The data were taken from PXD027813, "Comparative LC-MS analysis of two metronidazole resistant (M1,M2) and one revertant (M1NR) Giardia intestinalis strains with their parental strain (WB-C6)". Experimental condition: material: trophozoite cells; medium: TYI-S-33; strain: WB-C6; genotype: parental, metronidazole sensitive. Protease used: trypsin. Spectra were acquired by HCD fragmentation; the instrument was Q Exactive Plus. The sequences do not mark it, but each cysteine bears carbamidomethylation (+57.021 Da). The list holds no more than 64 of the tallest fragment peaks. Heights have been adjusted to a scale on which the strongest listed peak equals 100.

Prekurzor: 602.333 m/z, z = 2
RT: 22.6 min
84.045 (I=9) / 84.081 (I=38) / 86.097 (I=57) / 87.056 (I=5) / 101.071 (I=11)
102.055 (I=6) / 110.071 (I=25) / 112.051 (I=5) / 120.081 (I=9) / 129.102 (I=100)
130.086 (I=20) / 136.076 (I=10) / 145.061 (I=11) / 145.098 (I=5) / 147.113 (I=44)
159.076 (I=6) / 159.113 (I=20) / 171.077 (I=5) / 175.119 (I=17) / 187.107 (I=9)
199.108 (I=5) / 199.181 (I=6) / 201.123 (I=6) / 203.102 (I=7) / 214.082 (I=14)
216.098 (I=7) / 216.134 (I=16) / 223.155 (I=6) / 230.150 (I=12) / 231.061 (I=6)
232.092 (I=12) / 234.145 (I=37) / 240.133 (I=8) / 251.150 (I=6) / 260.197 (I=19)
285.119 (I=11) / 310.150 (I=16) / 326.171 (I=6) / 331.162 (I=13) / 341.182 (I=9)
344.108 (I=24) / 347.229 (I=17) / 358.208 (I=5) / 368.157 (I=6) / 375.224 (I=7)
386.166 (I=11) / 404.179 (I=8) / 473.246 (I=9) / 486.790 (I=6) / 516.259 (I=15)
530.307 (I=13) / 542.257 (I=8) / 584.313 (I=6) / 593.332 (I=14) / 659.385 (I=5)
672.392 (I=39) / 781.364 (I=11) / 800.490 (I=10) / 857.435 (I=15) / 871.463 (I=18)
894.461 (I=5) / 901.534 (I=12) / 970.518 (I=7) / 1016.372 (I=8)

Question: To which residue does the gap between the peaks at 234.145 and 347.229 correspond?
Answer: Gap: 113.084 | Match: leucine or isoleucine (L/I) | Residue mass: 113.084

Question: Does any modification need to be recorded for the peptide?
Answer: The answer is no.

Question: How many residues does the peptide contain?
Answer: It contains 12 residues.

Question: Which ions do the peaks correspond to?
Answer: 147.11 (y1); 234.15 (y2); 347.23 (y3); 672.39 (y6); 800.49 (y7); 901.53 (y8); 486.79 (y9 2+); 530.31 (y10 2+); 145.06 (b2); 232.09 (b3); 404.18 (b5); 857.44 (b9); 970.52 (b10); 129.10 (y1-H2O); 130.09 (y1-NH3); 216.13 (y2-H2O); 214.08 (b3-H2O); 285.12 (b4-H2O); 386.17 (b5-H2O); 593.33 (p-H2O 2+); 159.08 (int SA); 201.12 (int IS); 216.10 (int GSA); 230.15 (int TK); 326.17 (int PLD); 84.08 (Imm-K-NH3); 86.10 (Imm-L/I)

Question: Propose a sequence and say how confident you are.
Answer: SGSATKPLDISK
Estimated probability: 99%

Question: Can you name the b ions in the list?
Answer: b2, b3, b5, b9 and b10.

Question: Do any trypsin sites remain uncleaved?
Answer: None.